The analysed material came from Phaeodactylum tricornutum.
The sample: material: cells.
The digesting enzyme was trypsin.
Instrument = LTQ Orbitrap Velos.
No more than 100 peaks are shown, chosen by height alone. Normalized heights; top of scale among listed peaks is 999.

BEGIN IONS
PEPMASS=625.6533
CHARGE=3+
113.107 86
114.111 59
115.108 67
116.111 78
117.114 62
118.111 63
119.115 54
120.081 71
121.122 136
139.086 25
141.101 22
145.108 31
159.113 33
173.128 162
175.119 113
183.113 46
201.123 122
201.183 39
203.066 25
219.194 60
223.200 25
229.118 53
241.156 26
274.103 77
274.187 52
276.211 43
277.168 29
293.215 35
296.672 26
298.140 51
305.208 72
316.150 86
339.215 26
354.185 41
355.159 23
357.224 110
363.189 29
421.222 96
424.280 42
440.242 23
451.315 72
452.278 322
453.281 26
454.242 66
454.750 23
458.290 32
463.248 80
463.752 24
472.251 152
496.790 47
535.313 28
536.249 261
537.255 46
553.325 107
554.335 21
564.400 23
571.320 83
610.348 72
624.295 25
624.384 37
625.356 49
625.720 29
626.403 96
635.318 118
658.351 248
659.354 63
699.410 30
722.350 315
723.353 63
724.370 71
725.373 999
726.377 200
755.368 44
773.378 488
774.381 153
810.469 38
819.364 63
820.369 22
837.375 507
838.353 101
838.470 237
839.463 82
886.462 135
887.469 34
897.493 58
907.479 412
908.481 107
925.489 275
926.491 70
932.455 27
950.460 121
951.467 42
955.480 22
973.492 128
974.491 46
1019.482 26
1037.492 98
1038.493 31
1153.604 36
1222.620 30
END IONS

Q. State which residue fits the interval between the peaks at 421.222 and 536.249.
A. Observed difference: 115.027. Matching residue: aspartate (D). Residue mass: 115.027.

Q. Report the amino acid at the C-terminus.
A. R (arginine).

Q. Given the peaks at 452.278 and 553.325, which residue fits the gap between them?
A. Measured gap 101.047 versus residue mass 101.048: a match to threonine (T).

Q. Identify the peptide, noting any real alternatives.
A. [+304.2054]-FTGDLSLDSVDM[+15.9949]VR
Estimated probability: 0.99
Alternatives: none

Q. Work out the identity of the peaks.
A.
m/z 113.107: tag reporter
m/z 114.111: tag reporter
m/z 115.108: tag reporter
m/z 116.111: tag reporter
m/z 117.114: tag reporter
m/z 118.111: tag reporter
m/z 119.115: tag reporter
m/z 121.122: tag reporter
m/z 173.128: int. LS-CO
m/z 175.119: y1+
m/z 183.113: int. LS-H2O
m/z 201.123: int. LS
m/z 203.066: int. DS
m/z 229.118: int. DL
m/z 274.103: int. TGD
m/z 274.187: y2+
m/z 298.140: int. DLS-H2O
m/z 316.150: int. DLS
m/z 357.224: y3-CH4SO+
m/z 421.222: y3+
m/z 452.278: b1+
m/z 453.281: b1+ 13C
m/z 472.251: y4-CH4SO+
m/z 535.313: b2-H2O+
m/z 536.249: y4+
m/z 537.255: y4+ 13C
m/z 553.325: b2+
m/z 571.320: y5-CH4SO+
m/z 610.348: b3+
m/z 635.318: y5+
m/z 658.351: y6-CH4SO+
m/z 659.354: y6-CH4SO+ 13C
m/z 722.350: y6+
m/z 723.353: y6+ 13C
m/z 725.373: b4+
m/z 726.377: b4+ 13C
m/z 773.378: y7-CH4SO+
m/z 774.381: y7-CH4SO+ 13C
m/z 819.364: y7-H2O+
m/z 820.369: y7-H2O+ 13C
m/z 837.375: y7+
m/z 886.462: y8-CH4SO+
m/z 887.469: y8-CH4SO+ 13C
m/z 897.493: a6+
m/z 907.479: b6-H2O+
m/z 908.481: b6-H2O+ 13C
m/z 925.489: b6+
m/z 926.491: b6+ 13C
m/z 932.455: y8-H2O+
m/z 950.460: y8+
m/z 951.467: y8+ 13C
m/z 973.492: y9-CH4SO+
m/z 974.491: y9-CH4SO+ 13C
m/z 1019.482: y9-H2O+
m/z 1037.492: y9+
m/z 1038.493: y9+ 13C
m/z 1153.604: b8+
m/z 1222.620: b9-H2O+

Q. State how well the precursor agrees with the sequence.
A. Computed m/z 625.6539, giving -0.9 ppm error.